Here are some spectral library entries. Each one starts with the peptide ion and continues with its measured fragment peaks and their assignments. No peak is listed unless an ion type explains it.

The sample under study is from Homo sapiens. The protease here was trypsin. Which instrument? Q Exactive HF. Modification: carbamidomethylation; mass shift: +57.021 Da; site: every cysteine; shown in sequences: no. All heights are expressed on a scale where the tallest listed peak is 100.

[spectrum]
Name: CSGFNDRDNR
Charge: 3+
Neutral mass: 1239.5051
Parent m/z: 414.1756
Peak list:
picco 112.088: 10 [imm. R-NH3]
picco 120.081: 51 [imm. F]
picco 133.043: 40 [a1]
picco 175.119: 31 [y1]
picco 220.075: 22 [a2]
picco 272.136: 24 [y2-NH3]
picco 280.648: 28 [y4++]
picco 289.162: 100 [y2]
picco 338.161: 4 [y5++]
picco 386.669: 5 [y6-NH3++]
picco 387.165: 4 [y3-NH3]
picco 395.182: 27 [y6++]
picco 404.189: 3 [y3]
picco 460.207: 3 [y7-NH3++]
picco 467.679: 4 [b8-H2O++]
picco 468.720: 25 [y7++]
picco 488.719: 9 [y8-NH3++]
picco 497.229: 55 [y8++]
picco 532.228: 5 [y9-NH3++]
picco 540.745: 48 [y9++]
picco 658.287: 4 [y5-NH3]
picco 772.335: 9 [y6-NH3]
Confidence: secure

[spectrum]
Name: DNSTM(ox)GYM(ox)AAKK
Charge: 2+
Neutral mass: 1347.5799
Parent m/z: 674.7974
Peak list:
picco 129.102: 100 [y1-H2O]
picco 130.086: 29 [y1-NH3]
picco 136.076: 28 [imm. Y]
picco 147.113: 53 [y1]
picco 200.140: 15 [internal-AK]
picco 202.082: 26 [a2]
picco 212.067: 20 [b2-H2O]
picco 213.052: 19 [b2-NH3]
picco 230.077: 99 [b2]
picco 275.206: 34 [y2]
picco 299.100: 34 [b3-H2O]
picco 317.108: 27 [b3]
picco 346.246: 22 [y3]
picco 382.142: 19 [internal-YM(ox)A]
picco 400.150: 22 [b4-H2O]
picco 417.284: 23 [y4]
picco 434.225: 30 [y8-CH4SO++]
picco 466.224: 8 [y8++]
picco 484.749: 18 [y9-CH4SO++]
picco 500.322: 9 [y5-CH4SO]
picco 516.750: 23 [y9++]
picco 528.264: 24 [y10-CH4SO++]
picco 560.268: 20 [y10++]
picco 564.320: 17 [y5]
picco 642.798: 35 [p-CH4SO++]
picco 663.380: 7 [y6-CH4SO]
picco 720.401: 52 [y7-CH4SO]
picco 727.380: 8 [y6]
picco 784.403: 78 [y7]
picco 867.440: 57 [y8-CH4SO]
picco 931.441: 37 [y8]
picco 1032.489: 19 [y9]
picco 1055.521: 16 [y10-CH4SO]
Confidence: secure